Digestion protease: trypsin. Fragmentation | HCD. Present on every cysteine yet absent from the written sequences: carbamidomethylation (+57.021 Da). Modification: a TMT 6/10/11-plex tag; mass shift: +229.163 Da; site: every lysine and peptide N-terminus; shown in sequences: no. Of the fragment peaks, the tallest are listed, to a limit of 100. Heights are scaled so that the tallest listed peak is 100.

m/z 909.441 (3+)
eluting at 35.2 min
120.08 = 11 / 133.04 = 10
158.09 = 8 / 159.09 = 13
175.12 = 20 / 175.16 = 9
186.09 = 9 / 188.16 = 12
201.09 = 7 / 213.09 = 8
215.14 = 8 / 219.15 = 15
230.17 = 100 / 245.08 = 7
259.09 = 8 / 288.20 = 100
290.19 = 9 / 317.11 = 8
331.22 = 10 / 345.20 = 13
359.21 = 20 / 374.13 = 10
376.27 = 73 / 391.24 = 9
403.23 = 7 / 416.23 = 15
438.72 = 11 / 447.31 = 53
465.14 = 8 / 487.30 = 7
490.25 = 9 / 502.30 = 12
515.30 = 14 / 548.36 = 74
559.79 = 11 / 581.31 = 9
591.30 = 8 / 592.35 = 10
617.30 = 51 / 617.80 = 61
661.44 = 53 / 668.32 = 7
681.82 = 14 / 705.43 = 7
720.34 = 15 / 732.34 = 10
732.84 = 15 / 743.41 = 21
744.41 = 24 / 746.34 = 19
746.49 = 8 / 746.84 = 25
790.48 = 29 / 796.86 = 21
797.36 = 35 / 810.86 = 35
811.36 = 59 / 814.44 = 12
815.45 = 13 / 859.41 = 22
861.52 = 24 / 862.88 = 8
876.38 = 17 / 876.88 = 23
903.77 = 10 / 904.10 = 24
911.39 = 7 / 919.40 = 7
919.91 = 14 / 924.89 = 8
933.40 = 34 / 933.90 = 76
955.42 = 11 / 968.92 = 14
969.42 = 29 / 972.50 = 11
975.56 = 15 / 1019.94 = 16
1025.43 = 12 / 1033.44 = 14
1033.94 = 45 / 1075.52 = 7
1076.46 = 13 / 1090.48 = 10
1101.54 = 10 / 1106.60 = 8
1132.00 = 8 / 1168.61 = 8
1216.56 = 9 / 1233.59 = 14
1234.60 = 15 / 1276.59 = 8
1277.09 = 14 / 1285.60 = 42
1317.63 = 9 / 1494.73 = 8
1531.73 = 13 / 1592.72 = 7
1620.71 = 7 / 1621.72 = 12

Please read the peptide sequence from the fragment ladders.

The precursor at m/z 909.441, charge 3+, has a neutral mass of 2725.301 Da.

y series | from C-terminus | start H2O + H+ (19.018):
y1 376.27: +357.25 = K(+229.16)
y2 447.31: +71.04 = A
y3 548.36: +101.05 = T
y4 661.44: +113.08 = L/I
y5 790.48: +129.04 = E
y6 861.52: +71.04 = A
y7 975.56: +114.04 = N
y8 1106.60: +131.04 = M
From the last y ion up to MH+: 1619.71 = an unread stretch

Take a proton (1.007) as the start and read the b series from the N-terminus:
b1 359.21: +358.20 = E with the terminal +229.16
b2 490.25: +131.04 = M
b3 591.30: +101.05 = T
b4 720.34: +129.04 = E
b 1233.59: +513.25 = an unread stretch
b 1620.71: +387.12 = an unread stretch

So far the sequence reads EMTE<gap 513.25><gap 387.12>MNAELTAK, with masses in place of the unread parts. L is written for L/I.

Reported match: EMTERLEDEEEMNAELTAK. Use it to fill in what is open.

513.25: RLED, 513.255 by calculation
387.12: EEE, 387.128 by calculation
Calculated mass 2725.319 Da; observed 2725.301 Da.

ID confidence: secure
Fragment annotation: cleaved tag at 230.17; a1 at 331.22; b1 at 359.21; y1 at 376.27; b5 2+ at 438.72; y2 at 447.31; b2 at 490.25; y3 at 548.36; b7 2+ at 559.79; b3 at 591.30; b8 2+ at 617.30; b8 2+ M+1 at 617.80; y4 at 661.44; b9 2+ at 681.82; b4 at 720.34; b10 2+ at 746.34; b10 2+ M+1 at 746.84; y5 at 790.48; b11 2+ at 810.86; b11 2+ M+1 at 811.36; b5-NH3 at 859.41; y6 at 861.52; b12 2+ at 876.38; b12 2+ M+1 at 876.88; precursor-NH3 3+ at 903.77; precursor-NH3 3+ M+1 at 904.10; b13-NH3 2+ at 924.89; b13 2+ at 933.40; b14 2+ at 968.92; b14 2+ M+1 at 969.42; b6-NH3 at 972.50; y7 at 975.56; b15 2+ at 1033.44; b7-NH3 at 1101.54; y8 at 1106.60; b17-NH3 2+ at 1132.00; b8-NH3 at 1216.56; b8 at 1233.59; b8 M+1 at 1234.60; a11 at 1592.72; b11 at 1620.71; b11 M+1 at 1621.72